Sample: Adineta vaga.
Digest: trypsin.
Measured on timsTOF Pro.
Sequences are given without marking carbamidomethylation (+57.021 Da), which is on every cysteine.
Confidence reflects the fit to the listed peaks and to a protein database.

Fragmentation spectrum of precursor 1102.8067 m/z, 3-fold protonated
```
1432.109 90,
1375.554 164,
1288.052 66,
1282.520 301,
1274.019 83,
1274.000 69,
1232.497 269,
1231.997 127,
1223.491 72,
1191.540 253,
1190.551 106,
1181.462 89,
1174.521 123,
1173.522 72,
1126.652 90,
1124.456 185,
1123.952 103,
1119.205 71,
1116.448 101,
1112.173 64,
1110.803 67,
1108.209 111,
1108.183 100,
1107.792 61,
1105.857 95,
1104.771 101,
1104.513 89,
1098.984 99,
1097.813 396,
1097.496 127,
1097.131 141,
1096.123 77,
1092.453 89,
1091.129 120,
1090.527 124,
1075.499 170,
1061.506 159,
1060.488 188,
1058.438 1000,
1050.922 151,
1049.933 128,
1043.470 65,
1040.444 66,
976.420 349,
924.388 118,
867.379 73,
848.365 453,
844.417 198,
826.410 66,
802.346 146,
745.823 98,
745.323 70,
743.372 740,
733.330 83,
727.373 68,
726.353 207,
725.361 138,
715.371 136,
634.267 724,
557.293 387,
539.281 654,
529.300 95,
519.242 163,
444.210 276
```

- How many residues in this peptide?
  29 residues.

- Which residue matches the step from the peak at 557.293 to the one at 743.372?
  The two peaks differ by 186.079; this matches tryptophan (W), residue mass 186.079.

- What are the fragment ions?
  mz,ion
519.242,y4
634.267,y5 +D
733.330,y6 +V
848.365,y7 +D
976.420,y8 +Q
1075.499,y9 +V
745.323,y13^2
802.346,y14^2 +N
1058.438,y19^2
1123.952,y20^2 +M
1181.462,y21^2 +D
1231.997,y22^2 +T
1282.520,y23^2 +T
1375.554,y24^2 +W
1432.109,y25^2 +L
444.210,b4
557.293,b5 +L
743.372,b6 +W
844.417,b7 +T
1060.488,b9 +TD
1191.540,b10 +M
1049.933,y19-NH3^2
1223.491,y22-NH3^2
1274.000,y23-NH3^2
539.281,b5-H2O
725.361,b6-H2O
726.353,b6-NH3
826.410,b7-H2O
1043.470,b9-NH3
1173.522,b10-H2O
1174.521,b10-NH3
529.300,a5
1097.131,parent-NH3^3
745.823,y13^2 13C
1124.456,y20^2 13C
1232.497,y22^2 13C

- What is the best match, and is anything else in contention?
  {"DNLTLWTTDMPGDNENANNDVQDVDDEQK": "almost certain, 99%"}

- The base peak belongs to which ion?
  Peak at m/z 1058.438, assigned y19^2: the last 19 residues (PGDNENANNDVQDVDDEQK), charge 2+.

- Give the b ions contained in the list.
  b4, b5, b6, b7, b9 and b10.

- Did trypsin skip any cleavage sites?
  Missed sites: 0.

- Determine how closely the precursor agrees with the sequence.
  The calculated m/z comes out at 1102.8040, for an error of +2.4 ppm.